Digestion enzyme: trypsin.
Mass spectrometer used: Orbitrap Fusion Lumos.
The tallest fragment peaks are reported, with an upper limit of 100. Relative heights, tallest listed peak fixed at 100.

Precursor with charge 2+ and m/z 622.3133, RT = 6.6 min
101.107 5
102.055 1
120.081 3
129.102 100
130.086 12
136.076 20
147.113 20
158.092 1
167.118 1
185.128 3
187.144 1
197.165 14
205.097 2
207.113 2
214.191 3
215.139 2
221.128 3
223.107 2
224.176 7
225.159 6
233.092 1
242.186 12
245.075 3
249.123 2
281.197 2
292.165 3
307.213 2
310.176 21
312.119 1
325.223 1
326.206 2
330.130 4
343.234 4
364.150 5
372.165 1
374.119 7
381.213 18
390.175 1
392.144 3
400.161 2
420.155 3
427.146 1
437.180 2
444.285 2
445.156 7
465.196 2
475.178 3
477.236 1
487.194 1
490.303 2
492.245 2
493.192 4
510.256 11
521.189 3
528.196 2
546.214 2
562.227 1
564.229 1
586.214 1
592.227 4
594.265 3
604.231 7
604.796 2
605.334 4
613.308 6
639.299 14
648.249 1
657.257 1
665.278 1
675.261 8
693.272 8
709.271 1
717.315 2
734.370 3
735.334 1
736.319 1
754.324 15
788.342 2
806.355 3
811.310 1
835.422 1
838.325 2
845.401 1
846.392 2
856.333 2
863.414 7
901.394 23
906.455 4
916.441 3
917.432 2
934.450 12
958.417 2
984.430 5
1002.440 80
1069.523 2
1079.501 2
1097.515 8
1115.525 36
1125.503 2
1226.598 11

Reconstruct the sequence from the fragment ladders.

Neutral precursor mass: 1242.612 Da, from m/z 622.3133 at charge 2+.

y ions read from the C-terminal end; the starting point is water plus a proton (19.018):
y1 147.113: +128.095 = K
y2 310.176: +163.063 = Y
y3 381.213: +71.037 = A
y4 510.256: +129.043 = E
y5 639.299: +129.043 = E
y6 754.324: +115.025 = D
y7 901.394: +147.070 = F
y8 1002.440: +101.046 = T
y9 1115.525: +113.085 = L/I
Intact peptide (MH+) less the final y ion: 128.09 = K

Start at 1.007 (a proton) and follow the b series from the N-terminus:
b2 242.186: +241.179 = tentatively K + L/I, order unknown
b3 343.234: +101.048 = T
b4 490.303: +147.069 = F
b5 605.334: +115.031 = D
b6 734.370: +129.036 = E
b7 863.414: +129.044 = E
b8 934.450: +71.036 = A
b9 1097.515: +163.065 = Y
From: last b ion; to: whole peptide (MH+ - H2O); difference: 128.09 = K

The peptide in the match is KLTFDEEAYK, at 1242.613 Da by calculation. The steps do not tell L from I, so the letters chosen there are not shown by the ladders.

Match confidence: firm
What each peak is:
* 129.10 = y1-H2O
* 1002.44 = y8
* 1115.53 = y9
* 901.39 = y7
* 310.18 = y2
* 136.08 = immonium Y
* 147.11 = y1
* 381.21 = y3
* 754.32 = y6
* 639.30 = y5
* 934.45 = b8
* 242.19 = b2
* 130.09 = y1-NH3
* 510.26 = y4
* 1097.52 = b9
* 863.41 = b7
* 224.18 = b2-H2O
* 374.12 = int DEE
* 445.16 = int DEEA
* 613.31 = precursor-H2O^2
* 225.16 = b2-NH3
* 101.11 = a1
* 364.15 = int TFD
* 984.43 = y8-H2O
* 493.19 = int TFDE
* 330.13 = int EEA
* 343.23 = b3
* 906.46 = a8
* 605.33 = b5
* 214.19 = a2
* 221.13 = int TF-CO
* 521.19 = int FDEE
* 120.08 = immonium F
* 245.08 = int DE
* 292.17 = y2-H2O
* 734.37 = b6
* 392.14 = int FDE
* 916.44 = b8-H2O
* 492.25 = y4-H2O
* 1069.52 = a9
* 1079.50 = b9-H2O
* 326.21 = b3-NH3
* 917.43 = b8-NH3
* 215.14 = int LT
* 249.12 = int TF
* 490.30 = b4
* 846.39 = b7-NH3
* 835.42 = a7
* 477.24 = int LTFD
* 845.40 = b7-H2O
* 312.12 = int EEA-H2O
* 325.22 = b3-H2O
* 736.32 = y6-H2O
* 102.06 = immonium E
* 187.14 = int LT-CO